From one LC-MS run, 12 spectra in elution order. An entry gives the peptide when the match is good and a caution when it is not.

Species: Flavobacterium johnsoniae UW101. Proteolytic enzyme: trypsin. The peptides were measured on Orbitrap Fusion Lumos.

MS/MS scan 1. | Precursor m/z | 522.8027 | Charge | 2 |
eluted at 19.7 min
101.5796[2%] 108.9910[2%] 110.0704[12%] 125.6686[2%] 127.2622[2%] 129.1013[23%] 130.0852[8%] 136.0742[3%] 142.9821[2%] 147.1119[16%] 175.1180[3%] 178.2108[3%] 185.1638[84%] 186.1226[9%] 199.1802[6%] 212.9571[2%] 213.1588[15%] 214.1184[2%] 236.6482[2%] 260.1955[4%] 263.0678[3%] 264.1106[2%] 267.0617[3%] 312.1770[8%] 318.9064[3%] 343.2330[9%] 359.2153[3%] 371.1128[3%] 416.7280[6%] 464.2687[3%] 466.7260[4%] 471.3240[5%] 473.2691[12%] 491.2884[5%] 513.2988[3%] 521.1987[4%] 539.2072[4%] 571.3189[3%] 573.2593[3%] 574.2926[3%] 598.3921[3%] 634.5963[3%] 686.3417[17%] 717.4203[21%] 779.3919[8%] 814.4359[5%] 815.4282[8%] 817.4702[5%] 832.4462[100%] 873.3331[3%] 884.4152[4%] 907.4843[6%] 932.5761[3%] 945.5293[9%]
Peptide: VLGTQNATLK 60%
Marked peaks: 129.1013 y1-H2O, 130.0852 y1-NH3, 147.1119 y1, 185.1638 a2, 213.1588 b2, 260.1955 y2, 343.2330 y3-H2O, 416.7280 y8 2+, 464.2687 y9-H2O 2+, 473.2691 y9 2+, 814.4359 y8-H2O, 815.4282 y8-NH3, 832.4462 y8, 945.5293 y9

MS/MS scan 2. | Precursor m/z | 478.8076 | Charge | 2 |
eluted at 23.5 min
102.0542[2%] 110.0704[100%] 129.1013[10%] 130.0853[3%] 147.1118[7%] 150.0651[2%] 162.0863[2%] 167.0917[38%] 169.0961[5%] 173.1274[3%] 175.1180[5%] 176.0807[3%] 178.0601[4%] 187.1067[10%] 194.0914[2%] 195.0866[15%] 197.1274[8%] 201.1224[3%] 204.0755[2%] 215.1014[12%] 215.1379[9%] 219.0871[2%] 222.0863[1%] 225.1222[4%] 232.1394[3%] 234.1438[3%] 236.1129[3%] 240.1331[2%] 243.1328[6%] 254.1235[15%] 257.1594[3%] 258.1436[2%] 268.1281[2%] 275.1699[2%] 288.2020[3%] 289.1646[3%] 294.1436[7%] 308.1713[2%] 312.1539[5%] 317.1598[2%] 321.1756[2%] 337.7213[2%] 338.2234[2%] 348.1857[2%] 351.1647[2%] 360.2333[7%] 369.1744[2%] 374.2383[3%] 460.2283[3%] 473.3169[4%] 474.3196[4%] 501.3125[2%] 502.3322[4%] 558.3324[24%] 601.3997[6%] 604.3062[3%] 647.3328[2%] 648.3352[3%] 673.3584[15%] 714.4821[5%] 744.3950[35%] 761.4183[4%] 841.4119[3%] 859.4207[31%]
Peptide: ELIVKVQK 90%
Mods: none | Cleavages seen: 6 of 7 | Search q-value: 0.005 | From protein: Isocitrate dehydrogenase [NADP] (Fjoh_2181, A5FHV4) | Position in protein: 496-503 | Order not shown by the fragments: E1-L2
Marked peaks: 102.0542 a1, 129.1013 y1-H2O, 130.0853 y1-NH3, 147.1118 y1, 215.1379 a2, 225.1222 b2-H2O, 243.1328 b2, 257.1594 y2-H2O, 258.1436 y2-NH3, 275.1699 y2, 374.2383 y3, 502.3322 y4, 601.3997 y5, 714.4821 y6
Likely interfering peptide: VDADGNVIR (2+), giving 175.1180 y1, 215.1014 b2, 288.2020 y2, 501.3125 y4, 558.3324 y5, 673.3584 y6, 744.3950 y7, 859.4207 y8

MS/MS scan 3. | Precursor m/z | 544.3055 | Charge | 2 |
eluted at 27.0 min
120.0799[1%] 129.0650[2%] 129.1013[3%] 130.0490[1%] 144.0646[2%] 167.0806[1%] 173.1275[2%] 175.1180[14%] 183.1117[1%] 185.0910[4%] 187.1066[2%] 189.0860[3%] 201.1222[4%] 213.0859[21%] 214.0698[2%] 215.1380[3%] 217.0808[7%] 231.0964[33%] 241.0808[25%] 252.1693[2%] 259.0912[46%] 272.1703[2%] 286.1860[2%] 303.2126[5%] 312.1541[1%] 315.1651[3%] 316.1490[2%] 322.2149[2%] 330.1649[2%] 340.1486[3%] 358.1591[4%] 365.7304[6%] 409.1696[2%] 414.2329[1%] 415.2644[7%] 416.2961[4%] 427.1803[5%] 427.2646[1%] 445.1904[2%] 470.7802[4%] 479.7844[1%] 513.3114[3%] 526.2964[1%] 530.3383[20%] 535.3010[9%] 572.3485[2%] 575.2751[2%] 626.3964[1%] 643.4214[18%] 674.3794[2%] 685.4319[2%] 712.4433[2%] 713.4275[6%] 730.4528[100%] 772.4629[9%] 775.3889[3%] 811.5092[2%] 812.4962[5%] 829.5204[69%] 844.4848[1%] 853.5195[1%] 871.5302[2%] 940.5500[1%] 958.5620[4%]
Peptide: SIDELGLRGK 75%
Marked peaks: 129.1013 y1-H2O, 173.1275 a2, 183.1117 b2-H2O, 187.1066 y2-NH3, 201.1222 b2, 316.1490 b3, 322.2149 y6 2+, 427.1803 b4-H2O, 445.1904 b4, 513.3114 y5-NH3, 530.3383 y5, 535.3010 precursor-H2O 2+, 626.3964 y6-NH3, 643.4214 y6, 772.4629 y7

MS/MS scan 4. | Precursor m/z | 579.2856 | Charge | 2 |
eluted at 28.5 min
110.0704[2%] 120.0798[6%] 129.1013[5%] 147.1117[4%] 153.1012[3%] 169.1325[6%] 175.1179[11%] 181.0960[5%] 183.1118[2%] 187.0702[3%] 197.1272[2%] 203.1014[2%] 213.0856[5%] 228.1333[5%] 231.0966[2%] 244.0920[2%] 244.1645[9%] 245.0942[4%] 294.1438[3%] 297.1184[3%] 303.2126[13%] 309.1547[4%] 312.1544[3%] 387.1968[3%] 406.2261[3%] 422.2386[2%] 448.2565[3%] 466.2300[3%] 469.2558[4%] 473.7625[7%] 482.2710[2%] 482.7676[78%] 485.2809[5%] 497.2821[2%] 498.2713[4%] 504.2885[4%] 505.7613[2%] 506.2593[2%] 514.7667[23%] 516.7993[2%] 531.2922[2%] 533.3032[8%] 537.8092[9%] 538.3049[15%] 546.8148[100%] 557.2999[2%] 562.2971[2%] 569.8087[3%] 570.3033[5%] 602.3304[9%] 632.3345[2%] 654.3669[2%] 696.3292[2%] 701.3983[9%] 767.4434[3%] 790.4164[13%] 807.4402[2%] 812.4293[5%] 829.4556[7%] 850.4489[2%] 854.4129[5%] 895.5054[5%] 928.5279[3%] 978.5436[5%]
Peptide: no confident match

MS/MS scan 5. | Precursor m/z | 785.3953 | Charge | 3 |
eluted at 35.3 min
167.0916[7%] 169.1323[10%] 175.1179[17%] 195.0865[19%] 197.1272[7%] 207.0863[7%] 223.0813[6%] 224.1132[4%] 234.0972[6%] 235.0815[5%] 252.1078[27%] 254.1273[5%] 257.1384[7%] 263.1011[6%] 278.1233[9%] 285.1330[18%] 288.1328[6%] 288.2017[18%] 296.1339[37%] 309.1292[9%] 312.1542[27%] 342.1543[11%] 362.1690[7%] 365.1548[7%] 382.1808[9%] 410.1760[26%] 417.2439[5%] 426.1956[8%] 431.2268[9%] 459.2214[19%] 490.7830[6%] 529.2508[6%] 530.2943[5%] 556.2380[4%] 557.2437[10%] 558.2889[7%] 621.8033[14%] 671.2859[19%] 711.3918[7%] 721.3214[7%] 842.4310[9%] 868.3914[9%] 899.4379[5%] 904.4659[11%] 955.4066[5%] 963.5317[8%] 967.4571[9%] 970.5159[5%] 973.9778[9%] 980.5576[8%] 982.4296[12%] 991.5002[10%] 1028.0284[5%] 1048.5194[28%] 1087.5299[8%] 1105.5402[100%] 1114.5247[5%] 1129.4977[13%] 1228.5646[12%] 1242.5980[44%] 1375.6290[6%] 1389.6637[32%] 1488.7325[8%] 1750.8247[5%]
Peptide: none found

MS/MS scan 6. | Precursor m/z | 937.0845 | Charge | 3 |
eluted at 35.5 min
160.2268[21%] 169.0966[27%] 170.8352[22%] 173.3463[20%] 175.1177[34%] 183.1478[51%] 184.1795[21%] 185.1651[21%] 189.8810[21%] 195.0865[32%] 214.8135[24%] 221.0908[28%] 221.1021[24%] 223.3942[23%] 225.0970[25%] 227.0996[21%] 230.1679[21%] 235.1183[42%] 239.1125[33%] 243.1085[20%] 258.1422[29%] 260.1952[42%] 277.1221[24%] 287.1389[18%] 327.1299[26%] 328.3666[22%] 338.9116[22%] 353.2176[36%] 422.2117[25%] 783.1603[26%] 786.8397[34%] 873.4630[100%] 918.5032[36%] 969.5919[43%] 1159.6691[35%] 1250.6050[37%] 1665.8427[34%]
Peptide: no confident match

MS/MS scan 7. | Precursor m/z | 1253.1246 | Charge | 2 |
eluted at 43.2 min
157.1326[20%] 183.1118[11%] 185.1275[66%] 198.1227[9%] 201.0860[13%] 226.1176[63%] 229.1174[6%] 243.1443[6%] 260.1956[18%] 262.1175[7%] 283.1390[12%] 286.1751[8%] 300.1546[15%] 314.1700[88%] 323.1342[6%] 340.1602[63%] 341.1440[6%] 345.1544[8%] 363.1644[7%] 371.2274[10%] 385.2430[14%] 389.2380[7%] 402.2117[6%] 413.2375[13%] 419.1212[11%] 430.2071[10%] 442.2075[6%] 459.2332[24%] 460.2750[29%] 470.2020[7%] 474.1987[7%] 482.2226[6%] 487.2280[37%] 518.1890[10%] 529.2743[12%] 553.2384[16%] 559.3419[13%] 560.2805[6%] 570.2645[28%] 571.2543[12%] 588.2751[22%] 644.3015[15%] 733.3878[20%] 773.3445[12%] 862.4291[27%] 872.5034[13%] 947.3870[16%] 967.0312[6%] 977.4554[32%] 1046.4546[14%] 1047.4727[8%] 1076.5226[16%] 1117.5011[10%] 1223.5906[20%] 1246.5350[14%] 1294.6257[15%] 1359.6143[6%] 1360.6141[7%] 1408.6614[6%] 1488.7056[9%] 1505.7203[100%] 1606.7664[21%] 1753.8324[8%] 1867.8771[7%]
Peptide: unassigned

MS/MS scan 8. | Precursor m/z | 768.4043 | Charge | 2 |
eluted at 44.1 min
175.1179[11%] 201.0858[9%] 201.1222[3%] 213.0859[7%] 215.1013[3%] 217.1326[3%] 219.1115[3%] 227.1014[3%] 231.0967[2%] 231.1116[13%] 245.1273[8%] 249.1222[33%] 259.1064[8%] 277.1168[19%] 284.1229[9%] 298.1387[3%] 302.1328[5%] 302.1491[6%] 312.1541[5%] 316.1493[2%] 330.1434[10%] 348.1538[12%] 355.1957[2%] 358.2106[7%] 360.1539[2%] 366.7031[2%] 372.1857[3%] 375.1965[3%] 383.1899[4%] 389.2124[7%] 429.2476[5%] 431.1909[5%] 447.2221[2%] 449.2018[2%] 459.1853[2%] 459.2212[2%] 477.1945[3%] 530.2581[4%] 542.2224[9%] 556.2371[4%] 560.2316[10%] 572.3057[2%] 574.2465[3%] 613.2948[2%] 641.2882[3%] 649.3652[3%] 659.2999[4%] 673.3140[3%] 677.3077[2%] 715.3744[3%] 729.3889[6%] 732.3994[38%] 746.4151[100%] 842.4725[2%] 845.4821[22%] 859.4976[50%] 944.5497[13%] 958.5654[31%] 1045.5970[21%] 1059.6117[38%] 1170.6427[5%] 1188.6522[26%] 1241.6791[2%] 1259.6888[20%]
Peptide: unidentified

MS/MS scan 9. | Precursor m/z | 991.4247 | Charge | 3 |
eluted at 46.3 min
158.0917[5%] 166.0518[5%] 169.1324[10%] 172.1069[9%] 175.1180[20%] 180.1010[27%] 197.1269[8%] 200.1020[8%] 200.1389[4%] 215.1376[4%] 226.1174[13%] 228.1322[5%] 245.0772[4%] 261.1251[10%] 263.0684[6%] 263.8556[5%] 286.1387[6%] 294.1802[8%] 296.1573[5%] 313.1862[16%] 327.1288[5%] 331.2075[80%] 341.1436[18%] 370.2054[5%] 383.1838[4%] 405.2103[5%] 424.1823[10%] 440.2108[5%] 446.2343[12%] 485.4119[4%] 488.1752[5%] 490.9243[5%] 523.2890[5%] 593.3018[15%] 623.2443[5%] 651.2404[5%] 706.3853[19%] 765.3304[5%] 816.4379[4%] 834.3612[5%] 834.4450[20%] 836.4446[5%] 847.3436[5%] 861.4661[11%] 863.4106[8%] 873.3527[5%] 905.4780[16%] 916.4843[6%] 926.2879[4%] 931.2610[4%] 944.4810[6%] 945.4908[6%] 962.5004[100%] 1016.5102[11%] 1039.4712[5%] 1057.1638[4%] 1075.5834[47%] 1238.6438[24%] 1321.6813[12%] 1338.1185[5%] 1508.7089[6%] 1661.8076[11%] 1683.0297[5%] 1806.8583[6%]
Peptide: unidentified

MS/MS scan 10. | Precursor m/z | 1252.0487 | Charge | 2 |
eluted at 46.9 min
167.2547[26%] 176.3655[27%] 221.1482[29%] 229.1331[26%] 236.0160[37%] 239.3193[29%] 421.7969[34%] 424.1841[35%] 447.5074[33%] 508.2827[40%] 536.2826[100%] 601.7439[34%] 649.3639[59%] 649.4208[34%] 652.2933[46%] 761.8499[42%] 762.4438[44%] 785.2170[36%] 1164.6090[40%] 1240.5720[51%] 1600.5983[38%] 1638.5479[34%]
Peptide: unidentified

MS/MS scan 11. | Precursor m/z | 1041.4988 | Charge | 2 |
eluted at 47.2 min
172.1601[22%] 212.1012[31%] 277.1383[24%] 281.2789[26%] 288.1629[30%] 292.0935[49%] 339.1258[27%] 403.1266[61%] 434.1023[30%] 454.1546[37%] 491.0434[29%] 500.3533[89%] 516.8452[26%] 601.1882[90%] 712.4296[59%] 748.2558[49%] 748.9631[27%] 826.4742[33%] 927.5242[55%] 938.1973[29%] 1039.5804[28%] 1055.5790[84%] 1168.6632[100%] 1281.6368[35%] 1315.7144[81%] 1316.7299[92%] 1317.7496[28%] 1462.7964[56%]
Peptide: no confident match

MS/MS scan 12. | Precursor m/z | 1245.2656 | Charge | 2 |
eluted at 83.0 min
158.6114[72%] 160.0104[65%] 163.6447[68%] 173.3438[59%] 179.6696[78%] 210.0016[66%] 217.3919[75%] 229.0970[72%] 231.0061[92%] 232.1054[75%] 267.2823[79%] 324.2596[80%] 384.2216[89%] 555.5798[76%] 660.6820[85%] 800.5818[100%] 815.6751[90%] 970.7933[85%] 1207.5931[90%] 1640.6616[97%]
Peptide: unknown